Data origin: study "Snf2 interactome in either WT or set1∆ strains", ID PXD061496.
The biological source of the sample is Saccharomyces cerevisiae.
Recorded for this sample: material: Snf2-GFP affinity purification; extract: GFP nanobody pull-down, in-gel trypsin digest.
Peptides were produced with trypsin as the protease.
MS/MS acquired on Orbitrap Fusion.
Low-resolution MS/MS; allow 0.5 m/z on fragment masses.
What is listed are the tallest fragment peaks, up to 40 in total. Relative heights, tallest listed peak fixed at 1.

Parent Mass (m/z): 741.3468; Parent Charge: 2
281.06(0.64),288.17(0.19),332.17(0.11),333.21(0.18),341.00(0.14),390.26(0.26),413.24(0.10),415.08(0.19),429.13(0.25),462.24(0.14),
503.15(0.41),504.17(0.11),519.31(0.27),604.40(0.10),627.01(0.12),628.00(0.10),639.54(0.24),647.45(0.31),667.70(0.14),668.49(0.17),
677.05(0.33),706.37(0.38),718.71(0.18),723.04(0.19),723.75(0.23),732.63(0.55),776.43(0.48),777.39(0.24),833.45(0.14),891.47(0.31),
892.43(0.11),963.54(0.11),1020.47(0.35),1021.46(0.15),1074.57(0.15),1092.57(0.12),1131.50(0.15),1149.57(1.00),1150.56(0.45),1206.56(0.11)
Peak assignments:
m/z 333.21: b_2
m/z 390.26: y_3
m/z 462.24: b_3
m/z 519.31: y_4
m/z 639.54: y_10++
m/z 647.45: y_5
m/z 706.37: b_5
m/z 732.63: prec-H2O++
m/z 776.43: y_6
m/z 777.39: y_6 isotope
m/z 891.47: y_7
m/z 892.43: y_7 isotope
m/z 963.54: b_7
m/z 1020.47: y_8
m/z 1021.46: y_8 isotope
m/z 1074.57: b_8-H2O
m/z 1092.57: b_8
m/z 1131.50: y_9-H2O
m/z 1149.57: y_9
m/z 1150.56: y_9 isotope
Ranking:
1. [Carbamidomethyl]-FKEEDEKESQR (prob. 40%)
2. FK[Carbamidomethyl]EEDEKESQR (prob. 30%)
3. other (prob. 30%)
Positional isomers that this scan does not fully resolve.
Neutral mass: 1480.679 Da